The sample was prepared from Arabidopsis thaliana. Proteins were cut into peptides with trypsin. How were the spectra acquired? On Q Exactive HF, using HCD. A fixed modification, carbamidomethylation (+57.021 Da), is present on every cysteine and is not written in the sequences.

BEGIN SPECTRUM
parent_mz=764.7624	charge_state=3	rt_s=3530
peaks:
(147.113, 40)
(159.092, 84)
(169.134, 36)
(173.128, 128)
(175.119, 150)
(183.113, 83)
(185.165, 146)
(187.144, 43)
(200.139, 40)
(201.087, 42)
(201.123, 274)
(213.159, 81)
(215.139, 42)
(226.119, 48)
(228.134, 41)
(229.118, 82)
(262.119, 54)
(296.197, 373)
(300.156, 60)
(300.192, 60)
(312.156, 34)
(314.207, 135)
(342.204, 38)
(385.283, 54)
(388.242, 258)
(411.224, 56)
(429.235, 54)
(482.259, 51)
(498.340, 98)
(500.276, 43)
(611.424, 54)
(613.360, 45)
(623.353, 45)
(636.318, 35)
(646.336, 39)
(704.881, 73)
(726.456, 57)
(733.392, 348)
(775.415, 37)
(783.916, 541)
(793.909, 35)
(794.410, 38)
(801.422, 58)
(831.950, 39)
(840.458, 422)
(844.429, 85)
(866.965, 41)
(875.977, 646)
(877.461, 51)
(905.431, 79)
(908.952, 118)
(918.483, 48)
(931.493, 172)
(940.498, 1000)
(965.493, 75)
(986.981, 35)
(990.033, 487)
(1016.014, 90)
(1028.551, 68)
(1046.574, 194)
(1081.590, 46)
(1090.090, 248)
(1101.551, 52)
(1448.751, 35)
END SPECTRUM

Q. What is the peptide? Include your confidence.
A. ISLVEALTGYTVNLTTLDGRR, probability 99%

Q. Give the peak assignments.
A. 940.498 [y17²⁺], 875.977 [y16²⁺], 783.916 [y14²⁺], 990.033 [y18²⁺], 840.458 [y15²⁺], 296.197 [b3-H2O], 733.392 [y13²⁺], 201.123 [b2], 388.242 [y3], 1090.090 [y20²⁺], 1046.574 [y19²⁺], 931.493 [y17-H2O²⁺], 175.119 [y1], 185.165 [int LV-CO], 314.207 [b3], 173.128 [a2], 183.113 [b2-H2O], 229.118 [int VE], 213.159 [int LV], 704.881 [y12²⁺], 1028.551 [y9-NH3], 300.156 [int VEA], 300.192 [int SLV], 801.422 [y7-NH3], 429.235 [int SLVE], 623.353 [y11²⁺], 613.360 [b6], 187.144 [int LT-CO], 215.139 [int LT], 201.087 [int EA], 866.965 [y16-H2O²⁺], 228.134 [int NL], 200.139 [int NL-CO], 831.950 [y15-NH3²⁺], 342.204 [int LVE], 1448.751 [y13-NH3]

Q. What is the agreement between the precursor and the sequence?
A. A theoretical m/z of 764.7568 puts the error at +7.3 ppm.

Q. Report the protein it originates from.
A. J domain-containing protein (AN1_LOCUS8417, A0A654EUI1), residues 258 to 278 (other genes whose proteins hold it: 1).